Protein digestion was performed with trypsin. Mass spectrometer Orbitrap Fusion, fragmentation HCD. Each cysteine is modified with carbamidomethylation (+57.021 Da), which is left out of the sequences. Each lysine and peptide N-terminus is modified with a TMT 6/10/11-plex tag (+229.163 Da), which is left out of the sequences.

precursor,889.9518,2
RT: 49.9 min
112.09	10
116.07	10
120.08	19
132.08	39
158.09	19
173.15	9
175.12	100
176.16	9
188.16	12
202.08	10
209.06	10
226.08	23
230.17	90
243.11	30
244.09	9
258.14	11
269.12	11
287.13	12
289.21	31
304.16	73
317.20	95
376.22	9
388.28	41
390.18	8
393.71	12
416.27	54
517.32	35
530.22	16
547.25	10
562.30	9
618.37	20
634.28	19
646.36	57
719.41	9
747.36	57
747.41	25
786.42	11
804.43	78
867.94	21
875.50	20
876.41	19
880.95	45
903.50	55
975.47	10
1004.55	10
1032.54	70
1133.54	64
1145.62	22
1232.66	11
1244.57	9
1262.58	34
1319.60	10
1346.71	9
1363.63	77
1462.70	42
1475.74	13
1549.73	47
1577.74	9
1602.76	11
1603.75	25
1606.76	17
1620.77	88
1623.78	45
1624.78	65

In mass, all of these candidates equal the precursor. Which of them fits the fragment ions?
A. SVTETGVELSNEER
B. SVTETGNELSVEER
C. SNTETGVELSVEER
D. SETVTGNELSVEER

(A)
Count of matched b and y ions: 23 for A, 15 for B, 6 for C and 11 for D.

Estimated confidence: 99%
Ion assignments: 112.09 is imm R-NH3, 158.09 is y1-NH3+, 175.12 is y1+, 202.08 is int SN, 226.08 is int NE-H2O, 230.17 is whole tag, 244.09 is int NE, 258.14 is int TGV, 287.13 is y2-NH3+, 289.21 is a1+, 304.16 is y2+, 317.20 is b1+, 388.28 is a2+, 416.27 is b2+, 517.32 is b3+, 530.22 is y4-NH3+, 547.25 is y4+, 618.37 is a4+, 634.28 is y5+, 646.36 is b4+, 719.41 is a5+, 747.36 is y6+, 747.41 is b5+, 786.42 is b6-H2O+, 804.43 is b6+, 875.50 is a7+, 876.41 is y7+, 880.95 is prec-H2O++, 903.50 is b7+, 975.47 is y8+, 1004.55 is a8+, 1032.54 is b8+, 1133.54 is y10+, 1145.62 is b9+, 1232.66 is b10+, 1244.57 is y11-H2O+, 1262.58 is y11+, 1346.71 is b11+, 1363.63 is y12+, 1462.70 is y13+, 1475.74 is b12+